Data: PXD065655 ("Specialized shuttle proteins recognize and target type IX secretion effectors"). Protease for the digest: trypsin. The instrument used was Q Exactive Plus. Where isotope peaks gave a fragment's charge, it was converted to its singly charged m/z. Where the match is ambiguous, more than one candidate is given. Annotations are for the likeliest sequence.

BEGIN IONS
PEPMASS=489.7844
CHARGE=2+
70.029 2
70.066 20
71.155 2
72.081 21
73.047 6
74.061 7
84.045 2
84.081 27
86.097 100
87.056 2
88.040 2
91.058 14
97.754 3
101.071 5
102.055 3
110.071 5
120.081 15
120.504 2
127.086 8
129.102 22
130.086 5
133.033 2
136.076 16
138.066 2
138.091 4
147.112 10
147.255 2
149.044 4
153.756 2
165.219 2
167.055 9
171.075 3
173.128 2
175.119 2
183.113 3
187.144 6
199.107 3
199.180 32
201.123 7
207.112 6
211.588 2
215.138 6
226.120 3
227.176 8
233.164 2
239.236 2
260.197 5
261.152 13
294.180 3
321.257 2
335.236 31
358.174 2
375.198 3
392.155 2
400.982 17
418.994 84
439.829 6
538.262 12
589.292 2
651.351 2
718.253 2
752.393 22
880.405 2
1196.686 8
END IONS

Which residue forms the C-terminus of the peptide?
K, lysine.

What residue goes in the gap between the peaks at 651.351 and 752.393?
The step is 101.042; threonine (T) has residue mass 101.048 and matches it.

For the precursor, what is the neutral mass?
977.554 Da [(m/z − 1.00728) × 2].

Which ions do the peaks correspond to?
147.112 is y1, 261.152 is y2, 375.198 is y3, 538.262 is y4, 651.351 is y5, 752.393 is y6, 227.176 is b2, 129.102 is y1-18, 130.086 is y1-17, 358.174 is y3-17, 199.180 is a2, 392.155 is internal YNN, 74.061 is T immonium, 84.081 is K-17 immonium, 86.097 is L/I immonium, 87.056 is N immonium, 136.076 is Y immonium

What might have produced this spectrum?
IITIYNNK (prob. 0.99)

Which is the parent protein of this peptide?
Uncharacterized protein (SAMN05444388_105104, A0A1M5NS05), residues 148 to 155.

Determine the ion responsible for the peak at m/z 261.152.
What appears at m/z 261.152 is y2, namely the last 2 residues (NK), charge 1+.

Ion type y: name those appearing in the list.
y1, y2, y3, y4, y5 and y6.

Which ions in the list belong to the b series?
b2.